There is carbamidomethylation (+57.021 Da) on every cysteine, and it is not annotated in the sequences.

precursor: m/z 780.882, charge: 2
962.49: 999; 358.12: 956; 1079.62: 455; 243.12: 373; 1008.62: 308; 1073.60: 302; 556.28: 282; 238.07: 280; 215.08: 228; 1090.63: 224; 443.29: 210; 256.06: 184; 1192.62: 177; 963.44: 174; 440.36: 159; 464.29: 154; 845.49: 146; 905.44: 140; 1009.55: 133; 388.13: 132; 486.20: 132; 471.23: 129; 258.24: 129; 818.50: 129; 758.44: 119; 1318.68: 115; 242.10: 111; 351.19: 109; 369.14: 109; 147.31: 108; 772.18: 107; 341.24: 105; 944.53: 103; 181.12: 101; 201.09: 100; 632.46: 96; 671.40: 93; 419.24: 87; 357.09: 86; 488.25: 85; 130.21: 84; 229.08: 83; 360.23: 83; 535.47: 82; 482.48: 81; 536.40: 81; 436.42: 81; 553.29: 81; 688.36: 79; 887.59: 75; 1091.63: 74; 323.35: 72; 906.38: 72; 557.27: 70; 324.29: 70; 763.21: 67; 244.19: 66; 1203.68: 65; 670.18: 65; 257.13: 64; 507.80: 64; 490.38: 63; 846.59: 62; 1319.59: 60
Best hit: IEDLQGSWDEIQK
Chance of being right: 99%
Chemical formula: C68H105N17O25
Matched intensity: 43%
Bond coverage: 8 of 12
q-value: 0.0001
Interpreted peaks:
mz,ion
388.13,y(3)+
632.46,y(5)+
818.50,y(6)+
905.44,y(7)+
962.49,y(8)+
1090.63,y(9)+
1203.68,y(10)+
1318.68,y(11)+
243.12,b(2)+
358.12,b(3)+
471.23,b(4)+
215.08,a(2)+
443.29,a(4)+
772.18,precursor-H2O++
906.38,y(7)+ M+1
963.44,y(8)+ M+1
1091.63,y(9)+ M+1
1319.59,y(11)+ M+1

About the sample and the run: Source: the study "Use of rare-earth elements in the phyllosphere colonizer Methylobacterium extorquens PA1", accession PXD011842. Species: Methylorubrum extorquens PA1. Experimental condition: strain: PA1; material: bacterial cells; setting: in planta (Arabidopsis thaliana phyllosphere). Digestion was done with trypsin. Data were collected with HCD fragmentation on Orbitrap Fusion. Fragment tolerance: 0.5 m/z.